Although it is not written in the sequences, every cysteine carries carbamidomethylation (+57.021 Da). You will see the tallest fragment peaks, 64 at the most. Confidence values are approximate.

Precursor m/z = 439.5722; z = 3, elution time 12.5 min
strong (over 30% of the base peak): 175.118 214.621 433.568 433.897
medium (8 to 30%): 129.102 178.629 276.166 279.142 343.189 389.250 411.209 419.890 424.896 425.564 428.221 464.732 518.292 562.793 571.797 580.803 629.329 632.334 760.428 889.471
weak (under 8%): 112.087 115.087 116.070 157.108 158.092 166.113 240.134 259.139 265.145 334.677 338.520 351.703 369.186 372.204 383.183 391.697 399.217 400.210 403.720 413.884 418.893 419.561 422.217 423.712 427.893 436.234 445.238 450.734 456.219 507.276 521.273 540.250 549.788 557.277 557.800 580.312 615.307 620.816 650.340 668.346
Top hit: RRDEKNELTR (prob. 99%)
Modifications: none; Formula: C52H93N21O19; From protein: E3 ubiquitin-protein ligase RBBP6 (RBBP6, Q7Z6E9); Residues: 1487-1496
Peak annotations: {"112.09": "immonium R-17", "157.11": "b2^2", "158.09": "y1-17", "175.12": "y1", "214.62": "b3^2", "259.14": "y2-17", "276.17": "y2", "279.14": "b4^2", "334.68": "b5-17^2", "343.19": "b5^2", "372.20": "y6-17^2", "389.25": "y3", "391.70": "b6-17^2", "400.21": "b6^2", "411.21": "b3-17", "433.57": "prec-18^3", "433.90": "prec-17^3", "436.23": "y7-18^2", "445.24": "y7^2", "456.22": "b7-17^2", "464.73": "b7^2", "518.29": "y4", "521.27": "b8^2", "540.25": "b4-17", "557.28": "b4", "562.79": "b9-18^2", "571.80": "b9^2", "580.80": "y9^2", "615.31": "y5-17", "632.33": "y5", "668.35": "b5-17", "760.43": "y6", "889.47": "y7"}

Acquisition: Sample source (organism): Homo sapiens. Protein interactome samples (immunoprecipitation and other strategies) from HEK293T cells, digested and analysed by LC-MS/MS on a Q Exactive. The peptides result from digestion with trypsin. Fragment ions were generated by HCD.